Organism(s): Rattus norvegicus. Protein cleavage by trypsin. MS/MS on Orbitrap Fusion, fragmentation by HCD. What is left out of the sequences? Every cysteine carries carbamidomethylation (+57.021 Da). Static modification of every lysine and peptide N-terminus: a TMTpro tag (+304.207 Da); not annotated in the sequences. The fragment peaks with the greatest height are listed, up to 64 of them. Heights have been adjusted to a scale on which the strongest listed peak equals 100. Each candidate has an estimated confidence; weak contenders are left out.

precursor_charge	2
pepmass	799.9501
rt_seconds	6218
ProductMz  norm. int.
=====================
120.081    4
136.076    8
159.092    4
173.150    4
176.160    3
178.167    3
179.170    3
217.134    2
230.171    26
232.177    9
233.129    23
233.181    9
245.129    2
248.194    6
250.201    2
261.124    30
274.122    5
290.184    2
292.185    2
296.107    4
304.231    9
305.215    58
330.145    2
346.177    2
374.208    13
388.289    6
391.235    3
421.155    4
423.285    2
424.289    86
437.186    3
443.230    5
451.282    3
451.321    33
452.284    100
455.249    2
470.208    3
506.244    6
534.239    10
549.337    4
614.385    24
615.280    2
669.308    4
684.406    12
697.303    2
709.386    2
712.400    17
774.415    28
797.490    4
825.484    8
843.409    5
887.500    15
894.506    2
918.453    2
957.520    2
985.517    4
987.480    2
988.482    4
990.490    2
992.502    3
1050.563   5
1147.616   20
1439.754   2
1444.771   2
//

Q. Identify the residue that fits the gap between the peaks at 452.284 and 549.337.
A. Difference 97.053, in line with proline (P) (residue mass 97.053).

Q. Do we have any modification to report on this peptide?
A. None.

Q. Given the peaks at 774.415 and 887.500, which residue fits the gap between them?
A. They sit 113.085 apart, and that matches leucine or isoleucine (L/I) (residue mass 113.084).

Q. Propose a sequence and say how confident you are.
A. FPYLCYK 0.99

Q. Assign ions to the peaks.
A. imm F at 120.081, imm Y at 136.076, internal PY-CO at 233.129, internal PY at 261.124, internal LC at 274.122, cleaved tag at 305.215, internal PYL at 374.208, a1 at 424.289, internal YLC at 437.186, y1 at 451.321, b1 at 452.284, internal PYLC at 534.239, b2 at 549.337, y2 at 614.385, a3 at 684.406, internal PYLCY at 697.303, b3 at 712.400, y3 at 774.415, a4 at 797.490, b4 at 825.484, y4 at 887.500, a5 at 957.520, b5 at 985.517, y5 at 1050.563, y6 at 1147.616

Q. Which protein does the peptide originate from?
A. Sodium-dependent dopamine transporter (Slc6a3, P23977), residues 86 to 92 (shared; other genes: 7).

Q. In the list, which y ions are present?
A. y1, y2, y3, y4, y5 and y6.